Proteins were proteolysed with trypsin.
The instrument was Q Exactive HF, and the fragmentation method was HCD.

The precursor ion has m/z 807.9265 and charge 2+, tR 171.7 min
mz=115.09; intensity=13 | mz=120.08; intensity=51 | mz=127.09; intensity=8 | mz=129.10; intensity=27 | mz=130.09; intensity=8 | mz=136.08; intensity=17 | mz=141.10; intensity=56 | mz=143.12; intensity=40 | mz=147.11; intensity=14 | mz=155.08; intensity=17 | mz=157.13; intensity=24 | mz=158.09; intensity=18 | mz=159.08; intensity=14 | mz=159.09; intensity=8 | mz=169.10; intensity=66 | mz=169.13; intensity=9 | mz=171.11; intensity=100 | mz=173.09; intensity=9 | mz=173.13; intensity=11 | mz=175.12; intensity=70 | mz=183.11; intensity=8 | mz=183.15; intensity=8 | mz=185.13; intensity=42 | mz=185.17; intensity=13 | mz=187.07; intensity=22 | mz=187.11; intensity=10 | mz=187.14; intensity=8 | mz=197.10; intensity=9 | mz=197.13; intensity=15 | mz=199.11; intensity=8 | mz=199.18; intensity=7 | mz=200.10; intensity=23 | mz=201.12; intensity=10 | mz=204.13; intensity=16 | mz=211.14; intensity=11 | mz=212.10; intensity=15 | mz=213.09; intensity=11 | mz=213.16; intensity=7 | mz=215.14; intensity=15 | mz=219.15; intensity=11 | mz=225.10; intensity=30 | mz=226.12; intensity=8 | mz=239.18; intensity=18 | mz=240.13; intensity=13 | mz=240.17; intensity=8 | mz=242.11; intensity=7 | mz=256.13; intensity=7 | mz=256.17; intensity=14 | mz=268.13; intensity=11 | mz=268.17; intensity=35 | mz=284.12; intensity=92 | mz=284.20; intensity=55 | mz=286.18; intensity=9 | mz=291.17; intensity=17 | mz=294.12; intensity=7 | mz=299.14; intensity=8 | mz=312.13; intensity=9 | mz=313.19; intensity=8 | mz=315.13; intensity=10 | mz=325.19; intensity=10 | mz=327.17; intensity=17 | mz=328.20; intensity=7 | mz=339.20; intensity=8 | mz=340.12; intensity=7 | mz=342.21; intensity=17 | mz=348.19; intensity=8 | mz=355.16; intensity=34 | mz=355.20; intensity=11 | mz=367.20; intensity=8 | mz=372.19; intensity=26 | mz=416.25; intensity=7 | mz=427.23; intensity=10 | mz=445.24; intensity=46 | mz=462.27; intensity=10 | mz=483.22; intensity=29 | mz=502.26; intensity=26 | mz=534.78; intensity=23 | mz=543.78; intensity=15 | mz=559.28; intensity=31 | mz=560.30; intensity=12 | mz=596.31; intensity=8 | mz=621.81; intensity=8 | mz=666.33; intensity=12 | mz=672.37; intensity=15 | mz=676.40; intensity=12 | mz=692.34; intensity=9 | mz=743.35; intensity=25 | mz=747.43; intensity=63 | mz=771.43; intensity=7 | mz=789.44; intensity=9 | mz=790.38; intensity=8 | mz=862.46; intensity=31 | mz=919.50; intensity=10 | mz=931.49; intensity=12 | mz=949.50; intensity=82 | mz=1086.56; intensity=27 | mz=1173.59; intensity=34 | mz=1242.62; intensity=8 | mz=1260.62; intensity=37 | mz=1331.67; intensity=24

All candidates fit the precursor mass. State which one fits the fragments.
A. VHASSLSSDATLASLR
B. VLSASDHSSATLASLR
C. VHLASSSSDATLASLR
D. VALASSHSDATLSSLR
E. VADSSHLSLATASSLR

Answer: D
The number of matched b and y ions is 1 for A, 2 for B, 1 for C, 14 for D and 3 for E.

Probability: 99%
Matched peaks:
143.12  a2
158.09  y1-NH3
171.11  b2
175.12  y1
256.17  internal-ALA
268.17  internal-ATL-H2O
284.20  b3
286.18  internal-ATL
294.12  internal-SSH-H2O
312.13  internal-SSH
340.12  internal-HSD
445.24  y4-NH3
462.27  y4
534.78  y10-H2O^2+
543.78  y10^2+
621.81  y12-H2O^2+
666.33  y13^2+
676.40  y6
747.43  y7
862.46  y8
931.49  y9-H2O
949.50  y9
1086.56  y10
1173.59  y11
1242.62  y12-H2O
1260.62  y12
1331.67  y13